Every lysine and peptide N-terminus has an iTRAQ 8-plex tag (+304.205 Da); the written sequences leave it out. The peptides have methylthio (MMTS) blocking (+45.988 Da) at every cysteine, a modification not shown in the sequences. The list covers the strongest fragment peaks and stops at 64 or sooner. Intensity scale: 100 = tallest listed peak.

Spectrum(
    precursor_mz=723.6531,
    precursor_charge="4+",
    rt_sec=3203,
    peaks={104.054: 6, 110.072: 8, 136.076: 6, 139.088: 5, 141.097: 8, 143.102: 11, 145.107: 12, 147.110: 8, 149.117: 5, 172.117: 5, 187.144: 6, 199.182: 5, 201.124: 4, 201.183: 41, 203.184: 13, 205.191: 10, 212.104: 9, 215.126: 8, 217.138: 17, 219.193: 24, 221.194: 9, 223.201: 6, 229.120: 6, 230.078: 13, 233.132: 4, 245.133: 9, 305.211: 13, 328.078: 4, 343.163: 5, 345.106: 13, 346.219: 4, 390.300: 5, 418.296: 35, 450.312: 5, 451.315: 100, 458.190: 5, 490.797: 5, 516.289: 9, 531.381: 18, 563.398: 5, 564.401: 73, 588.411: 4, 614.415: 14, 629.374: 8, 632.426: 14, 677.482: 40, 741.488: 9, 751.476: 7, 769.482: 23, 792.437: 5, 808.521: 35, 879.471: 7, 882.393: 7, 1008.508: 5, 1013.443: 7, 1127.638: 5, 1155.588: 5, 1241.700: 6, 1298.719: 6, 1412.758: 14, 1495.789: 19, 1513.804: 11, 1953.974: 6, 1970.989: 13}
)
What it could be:
- IITHPNFNGNTLDNDIMLIK: firm, 99%
Formula: C115[13C]14H211N33[15N]2O37S
Monoisotopic mass: 2890.5836 Da
Precursor error: -0.1 ppm
Backbone bonds with an ion: 15 of 19
Source protein: Trypsin (P00761)
Location: 78-97
Protein's organism: Sus scrofa
Precursor neutral mass: 2890.583 Da
Residues the ladder does not order: P5-N6, L12-D15
Assignments: imm(M) 104.054 | imm(H) 110.072 | internal-LD-CO 201.124 | internal-PN 212.104 | internal-IM-CO 217.138 | internal-LD 229.120 | internal-DN 230.078 | internal-IM 245.133 | tag ion 305.211 | internal-LDN 343.163 | internal-DND 345.106 | a1 390.300 | b1 418.296 | y1 451.315 | internal-LDND 458.190 | b6^2 490.797 | b2 531.381 | y2 564.401 | b3-H2O 614.415 | b3 632.426 | y3 677.482 | a4 741.488 | b4-H2O 751.476 | b4 769.482 | y4 808.521 | b7 1127.638 | b18-H2O^2 1155.588 | b8 1241.700 | b9 1298.719 | b10 1412.758 | b11-H2O 1495.789 | b11 1513.804 | b15-NH3 1953.974 | b15 1970.989

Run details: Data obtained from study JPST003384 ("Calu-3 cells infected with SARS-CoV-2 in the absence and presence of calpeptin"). In terms of species, the sample is from Homo sapiens. Experimental condition: strain: Calu-3; material: cells. The protease here was trypsin. Data were collected on TripleTOF 5600.